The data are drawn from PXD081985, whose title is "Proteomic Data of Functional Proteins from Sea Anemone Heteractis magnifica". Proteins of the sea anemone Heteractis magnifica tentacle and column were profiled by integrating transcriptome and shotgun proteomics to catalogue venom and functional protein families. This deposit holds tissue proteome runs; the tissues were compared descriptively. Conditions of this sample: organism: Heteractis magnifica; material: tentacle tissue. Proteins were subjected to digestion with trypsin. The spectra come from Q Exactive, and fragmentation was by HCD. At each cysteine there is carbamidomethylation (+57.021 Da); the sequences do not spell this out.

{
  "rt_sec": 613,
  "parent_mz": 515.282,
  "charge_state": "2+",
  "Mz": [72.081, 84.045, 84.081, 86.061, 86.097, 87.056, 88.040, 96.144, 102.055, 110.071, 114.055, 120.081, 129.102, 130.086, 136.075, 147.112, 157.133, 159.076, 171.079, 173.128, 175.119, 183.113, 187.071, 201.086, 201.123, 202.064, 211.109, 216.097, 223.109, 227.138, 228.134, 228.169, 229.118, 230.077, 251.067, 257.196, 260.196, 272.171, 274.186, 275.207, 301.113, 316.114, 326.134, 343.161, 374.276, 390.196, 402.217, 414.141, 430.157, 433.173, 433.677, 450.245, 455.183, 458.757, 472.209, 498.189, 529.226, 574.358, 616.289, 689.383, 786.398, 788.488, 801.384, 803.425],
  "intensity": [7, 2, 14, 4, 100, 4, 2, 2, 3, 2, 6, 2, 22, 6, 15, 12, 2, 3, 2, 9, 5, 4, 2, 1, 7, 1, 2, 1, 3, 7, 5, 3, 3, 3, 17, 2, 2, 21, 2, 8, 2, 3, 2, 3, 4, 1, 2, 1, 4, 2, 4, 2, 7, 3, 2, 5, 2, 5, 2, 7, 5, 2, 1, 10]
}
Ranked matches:
#1 [Delta:H(2)C(2)]-SINDAEVKK (good, 85%)
#2 something else (speculative, 15%)
Modifications: an acetaldehyde adduct on the N-terminus
Cleavages seen: 7 of 8
Observed mass: 1028.549 Da
Order taken from the database: A5-E6
Matched peaks:
Imm-L/I	86.10
y1-H2O	129.10
Imm-K-NH3	84.08
y1	147.11
y7	803.43
y2	275.21
Imm-V	72.08
y6	689.38
internal EV-CO	201.12
b2	227.14
y1-NH3	130.09
b1	114.06
y5	574.36
internal IN	228.13
y7-NH3	786.40
Imm-N	87.06
a1	86.06
internal NDAE	430.16
y3	374.28
internal IND	343.16
Imm-E	102.06
internal DAE	316.11
internal EV	229.12
internal VK	228.17
y8^2	458.76
internal ND	230.08
internal DA-CO	159.08
y7^2	402.22
Imm-D	88.04
Imm-E-H2O	84.05
internal NDA	301.11
y8-NH3^2	450.25
internal EV-H2O	211.11
internal DA	187.07
y2-H2O	257.20
internal AE	201.09